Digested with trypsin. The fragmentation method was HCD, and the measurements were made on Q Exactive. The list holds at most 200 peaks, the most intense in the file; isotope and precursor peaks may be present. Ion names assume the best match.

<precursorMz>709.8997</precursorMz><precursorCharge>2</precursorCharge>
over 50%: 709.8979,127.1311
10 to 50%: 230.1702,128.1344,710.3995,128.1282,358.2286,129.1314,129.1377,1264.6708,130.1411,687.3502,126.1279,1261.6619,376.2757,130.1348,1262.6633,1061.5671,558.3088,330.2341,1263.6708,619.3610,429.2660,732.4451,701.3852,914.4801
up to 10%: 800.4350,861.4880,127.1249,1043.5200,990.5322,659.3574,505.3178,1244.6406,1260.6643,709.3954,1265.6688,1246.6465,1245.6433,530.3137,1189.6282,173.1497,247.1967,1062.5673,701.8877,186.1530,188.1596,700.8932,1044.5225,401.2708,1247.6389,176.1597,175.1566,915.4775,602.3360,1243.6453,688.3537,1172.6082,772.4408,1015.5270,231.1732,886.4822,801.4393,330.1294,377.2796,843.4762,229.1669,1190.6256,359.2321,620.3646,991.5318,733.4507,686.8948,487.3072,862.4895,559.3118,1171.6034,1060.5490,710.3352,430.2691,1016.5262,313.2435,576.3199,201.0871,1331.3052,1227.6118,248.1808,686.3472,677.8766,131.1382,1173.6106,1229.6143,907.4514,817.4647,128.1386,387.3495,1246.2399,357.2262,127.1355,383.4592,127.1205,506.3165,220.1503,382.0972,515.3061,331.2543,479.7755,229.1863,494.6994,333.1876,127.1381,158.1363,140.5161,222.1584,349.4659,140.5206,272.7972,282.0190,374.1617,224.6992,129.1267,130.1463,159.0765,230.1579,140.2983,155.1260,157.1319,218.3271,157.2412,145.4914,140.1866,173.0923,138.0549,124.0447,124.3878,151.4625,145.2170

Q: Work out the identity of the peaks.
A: 376.28 (y1 +K(tmt)), 505.32 (y2 +E), 619.36 (y3 +N), 732.45 (y4 +L), 861.49 (y5 +E), 990.53 (y6 +E), 1061.57 (y7 +A), 358.23 (b1 +(tmt)-Q), 429.27 (b2 +A), 558.31 (b3 +E), 687.35 (b4 +E), 800.44 (b5 +L), 914.48 (b6 +N), 1043.52 (b7 +E), 487.31 (y2-H2O), 602.34 (y3-NH3), 843.48 (y5-H2O), 330.23 (a1), 401.27 (a2), 530.31 (a3), 659.36 (a4), 772.44 (a5), 886.48 (a6), 1015.53 (a7), 700.89 (prec-H2O²⁺), 701.39 (prec-NH3²⁺), 709.90 (prec²⁺), 173.09 (int AE-CO), 201.09 (int AE), 330.13 (int AEE), 230.17 (intact tag), 126.13 (tag reporter), 127.12 (tag reporter), 127.12 (tag reporter), 127.13 (tag reporter), 127.14 (tag reporter), 127.14 (tag reporter), 128.13 (tag reporter), 128.13 (tag reporter), 128.14 (tag reporter), 129.13 (tag reporter), 129.13 (tag reporter), 129.14 (tag reporter), 130.13 (tag reporter), 130.14 (tag reporter), 130.15 (tag reporter), 131.14 (tag reporter), 231.17 (intact tag+i), 359.23 (b1+i), 377.28 (y1+i), 430.27 (b2+i), 506.32 (y2+i), 559.31 (b3+i), 620.36 (y3+i), 688.35 (b4+i), 701.89 (prec-NH3²⁺+i), 710.40 (prec²⁺+i), 733.45 (y4+i), 801.44 (b5+i), 862.49 (y5+i), 915.48 (b6+i), 991.53 (y6+i), 1016.53 (a7+i), 1044.52 (b7+i), 1062.57 (y7+i)

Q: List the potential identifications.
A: {"(tmt)-QAEELNEK(tmt)": 0.99}

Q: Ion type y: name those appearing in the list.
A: y1, y2, y3, y4, y5, y6 and y7.

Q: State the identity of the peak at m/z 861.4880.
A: For m/z 861.4880, the assignment is y5: the last 5 residues (ELNEK), charge 1+.

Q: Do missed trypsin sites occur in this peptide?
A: No.

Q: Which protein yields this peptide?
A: ATP-dependent DNA helicase Q1 (RECQL, P46063), residues 502 to 509.